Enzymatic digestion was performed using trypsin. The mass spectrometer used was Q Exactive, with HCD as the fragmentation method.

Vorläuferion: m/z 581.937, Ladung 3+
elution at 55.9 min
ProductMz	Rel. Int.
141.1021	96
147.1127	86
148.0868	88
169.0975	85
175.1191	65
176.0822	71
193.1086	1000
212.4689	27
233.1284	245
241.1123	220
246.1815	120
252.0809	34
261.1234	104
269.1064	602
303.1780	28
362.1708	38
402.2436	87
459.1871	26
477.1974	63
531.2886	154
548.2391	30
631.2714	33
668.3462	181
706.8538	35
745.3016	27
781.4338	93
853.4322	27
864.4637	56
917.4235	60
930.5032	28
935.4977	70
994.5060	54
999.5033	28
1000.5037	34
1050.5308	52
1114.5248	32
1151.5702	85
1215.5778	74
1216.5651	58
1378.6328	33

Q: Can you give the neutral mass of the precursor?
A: 1742.789 Da. Working: subtract the proton mass 1.00728 from the m/z, then multiply by 3.

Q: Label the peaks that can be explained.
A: 175.1191 (y1); 303.1780 (y2); 402.2436 (y3); 531.2886 (y4); 668.3462 (y5); 781.4338 (y6); 999.5033 (y8); 1114.5248 (y9); 1215.5778 (y10); 1378.6328 (y11); 269.1064 (b2); 745.3016 (b6); 864.4637 (y7-CH4SO); 1050.5308 (y9-CH4SO); 241.1123 (a2); 362.1708 (int(PYT)); 477.1974 (int(PYTD)); 1000.5037 (y8 isotope)

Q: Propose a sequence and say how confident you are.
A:
  HMPYTDAM[Oxidation]IHEVQR (prob. 0.99)

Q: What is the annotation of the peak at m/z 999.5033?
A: That's y8 at m/z 999.5033, in other words the last 8 residues (AMIHEVQR), charge 1+.

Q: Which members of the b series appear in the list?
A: b2 and b6.

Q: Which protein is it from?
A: Cytochrome P450 2C7 (Cyp2c7, P05179), residues 344 to 357; the same sequence is also encoded elsewhere (other genes: 6).